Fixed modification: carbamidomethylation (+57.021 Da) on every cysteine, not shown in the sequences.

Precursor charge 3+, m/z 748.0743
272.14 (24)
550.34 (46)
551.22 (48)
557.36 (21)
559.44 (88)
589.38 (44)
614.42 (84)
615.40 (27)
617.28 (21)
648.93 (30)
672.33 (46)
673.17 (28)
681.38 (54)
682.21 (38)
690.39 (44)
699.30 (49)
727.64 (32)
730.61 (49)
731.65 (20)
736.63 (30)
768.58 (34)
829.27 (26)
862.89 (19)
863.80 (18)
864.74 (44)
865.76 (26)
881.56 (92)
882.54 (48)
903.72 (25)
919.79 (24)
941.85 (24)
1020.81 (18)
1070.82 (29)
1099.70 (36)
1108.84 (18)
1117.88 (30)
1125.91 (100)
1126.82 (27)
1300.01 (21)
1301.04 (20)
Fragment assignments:
* 589.38 = y5+
* 690.39 = y6+
* 919.79 = y9+
* 1020.81 = y10+
* 1117.88 = y11+
* 559.44 = y11++
* 681.38 = y13++
* 768.58 = b7+
* 881.56 = b8+
* 1125.91 = b10+
* 829.27 = y16-H2O++
* 550.34 = b5-H2O+ or y11-H2O++
* 862.89 = b17++ or y8+
* 882.54 = b8+ M+1
* 1126.82 = b10+ M+1
Putative peptide: QLINVEALPFPTGTATAETIR
Estimated probability: 90%
Theoretical neutral mass: 2241.2005 Da | Error: +0.3 ppm | Precursor neutral mass: 2241.201 Da | Order not shown by the fragments: Q1-A7, P9-F10, G13-A15, A17-R21

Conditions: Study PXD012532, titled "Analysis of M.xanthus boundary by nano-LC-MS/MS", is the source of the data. Sample from Myxococcus xanthus DK 1622. Protease for the digest: trypsin. Tandem mass spectra were obtained on LTQ Orbitrap Velos by means of CID fragmentation. MS2 resolution: low (0.5 m/z tolerance).